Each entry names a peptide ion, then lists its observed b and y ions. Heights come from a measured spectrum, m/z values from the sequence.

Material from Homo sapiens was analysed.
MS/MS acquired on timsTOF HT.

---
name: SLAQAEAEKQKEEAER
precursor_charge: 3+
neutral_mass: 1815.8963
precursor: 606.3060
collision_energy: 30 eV
mz_array: [471.256, 504.241, 633.284, 673.831, 709.350, 773.379, 808.897]
intensity_array: [25, 68, 31, 39, 100, 48, 36]
ann: ["b(5)+", "y(4)+", "y(5)+", "y(11)++", "y(12)++", "y(13)++", "y(14)++"]

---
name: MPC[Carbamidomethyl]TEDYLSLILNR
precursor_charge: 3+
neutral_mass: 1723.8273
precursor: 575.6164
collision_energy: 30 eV
mz_array: [402.246, 515.330, 715.446, 734.248, 897.312, 1097.428]
intensity_array: [79, 65, 100, 36, 36, 80]
ann: ["y(3)+", "y(4)+", "y(6)+", "b(6)+", "b(7)+", "b(9)+"]

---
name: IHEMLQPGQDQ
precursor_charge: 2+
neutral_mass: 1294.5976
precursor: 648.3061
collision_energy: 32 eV
mz_array: [262.103, 380.193, 511.233, 544.236, 624.317, 672.295, 752.376, 785.379, 906.450, 1034.509]
intensity_array: [30, 30, 27, 100, 39, 39, 94, 18, 12, 65]
ann: ["y(2)+", "b(3)+", "b(4)+", "y(5)+", "b(5)+", "y(6)+", "b(6)+", "y(7)+", "b(8)+", "b(9)+"]

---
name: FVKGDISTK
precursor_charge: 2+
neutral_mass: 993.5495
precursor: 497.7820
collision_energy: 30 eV
mz_array: [335.193, 448.277, 547.287, 620.325, 660.372, 747.404, 748.420, 847.488, 848.451]
intensity_array: [31, 44, 18, 75, 33, 25, 100, 85, 35]
ann: ["y(3)+", "y(4)+", "b(5)+", "y(6)+", "b(6)+", "b(7)+", "y(7)+", "y(8)+", "b(8)+"]

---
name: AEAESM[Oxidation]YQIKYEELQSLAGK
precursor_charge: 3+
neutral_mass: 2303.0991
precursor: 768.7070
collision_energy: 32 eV
mz_array: [201.087, 603.346, 633.340, 716.430, 835.443, 908.961, 926.356, 952.477, 1016.998, 1039.440, 1052.517, 1137.579]
intensity_array: [31, 44, 47, 22, 92, 44, 72, 54, 49, 97, 100, 38]
ann: ["b(2)+", "y(6)+", "y(11)++", "y(7)+", "y(14)++", "y(15)++", "b(8)+", "y(16)++", "y(17)++", "b(9)+", "y(18)++", "y(10)+"]

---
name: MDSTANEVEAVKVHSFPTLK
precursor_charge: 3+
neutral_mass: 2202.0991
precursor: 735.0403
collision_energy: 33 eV
mz_array: [334.107, 506.192, 528.814, 613.866, 620.234, 678.388, 687.832, 829.457, 884.983, 935.507, 972.462, 979.023, 1036.537, 1056.620, 1226.726, 1355.768]
intensity_array: [71, 95, 32, 27, 33, 100, 64, 25, 40, 53, 85, 43, 40, 17, 41, 47]
ann: ["b(3)+", "b(5)+", "y(9)++", "y(11)++", "b(6)+", "y(12)++", "b(13)++", "y(7)+", "y(16)++", "y(17)++", "b(18)++", "y(18)++", "y(19)++", "y(9)+", "y(11)+", "y(12)+"]

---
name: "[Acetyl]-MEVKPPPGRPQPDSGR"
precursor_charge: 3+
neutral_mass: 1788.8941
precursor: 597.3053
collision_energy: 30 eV
mz_array: [303.101, 402.169, 630.826, 694.873, 744.408]
intensity_array: [85, 72, 73, 100, 56]
ann: ["b(2)+", "b(3)+", "y(12)++", "y(13)++", "y(14)++"]